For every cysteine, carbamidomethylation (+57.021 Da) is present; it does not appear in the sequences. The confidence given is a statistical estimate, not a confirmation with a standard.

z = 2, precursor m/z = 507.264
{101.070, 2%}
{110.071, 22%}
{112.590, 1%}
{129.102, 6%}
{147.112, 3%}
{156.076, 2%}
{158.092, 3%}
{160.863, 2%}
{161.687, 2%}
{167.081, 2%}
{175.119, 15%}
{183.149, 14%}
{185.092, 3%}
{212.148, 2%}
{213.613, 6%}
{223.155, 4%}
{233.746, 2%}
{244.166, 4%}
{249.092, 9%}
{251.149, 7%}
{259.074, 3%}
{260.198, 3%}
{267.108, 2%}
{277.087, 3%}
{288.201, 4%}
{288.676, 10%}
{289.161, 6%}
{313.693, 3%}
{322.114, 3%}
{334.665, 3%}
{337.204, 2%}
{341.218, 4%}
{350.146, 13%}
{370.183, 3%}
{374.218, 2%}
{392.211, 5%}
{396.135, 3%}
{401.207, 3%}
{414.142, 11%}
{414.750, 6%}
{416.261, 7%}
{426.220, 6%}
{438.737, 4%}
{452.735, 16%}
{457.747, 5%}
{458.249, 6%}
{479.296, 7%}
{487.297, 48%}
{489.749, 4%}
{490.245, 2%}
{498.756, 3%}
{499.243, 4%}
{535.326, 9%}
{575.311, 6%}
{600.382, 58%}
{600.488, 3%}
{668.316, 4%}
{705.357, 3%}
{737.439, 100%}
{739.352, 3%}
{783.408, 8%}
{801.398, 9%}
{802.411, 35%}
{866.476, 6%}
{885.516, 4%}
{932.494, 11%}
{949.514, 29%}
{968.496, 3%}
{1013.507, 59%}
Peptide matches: {"M(ox)EHLAQLR": "50%", "M(ox)EHIAQLR": "50%"}
The I/L forms fit the peaks equally well.
Neutral mass: 1012.513 Da
Peaks accounted for for the first candidate: Q immonium = 101.070 | H immonium = 110.071 | y1-17 = 158.092 | y1 = 175.119 | internal-HL-28 = 223.155 | a2 = 249.092 | internal-HL = 251.149 | b2-18 = 259.074 | internal-EH = 267.108 | b2 = 277.087 | y2 = 288.201 | b3-64 = 350.146 | b3-18 = 396.135 | b3 = 414.142 | y3 = 416.261 | y4 = 487.297 | p-17(2+) = 498.756 | y5 = 600.382 | y6 = 737.439 | y7 = 866.476

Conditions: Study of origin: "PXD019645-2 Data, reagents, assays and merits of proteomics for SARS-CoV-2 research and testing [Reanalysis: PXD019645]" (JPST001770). Cell line proteomes, deep-scale with peptide fractionation; LC-MS/MS on an Orbitrap Fusion Lumos; reanalysed with MaxQuant. Protease for the digest: trypsin. Measured on Orbitrap Fusion Lumos.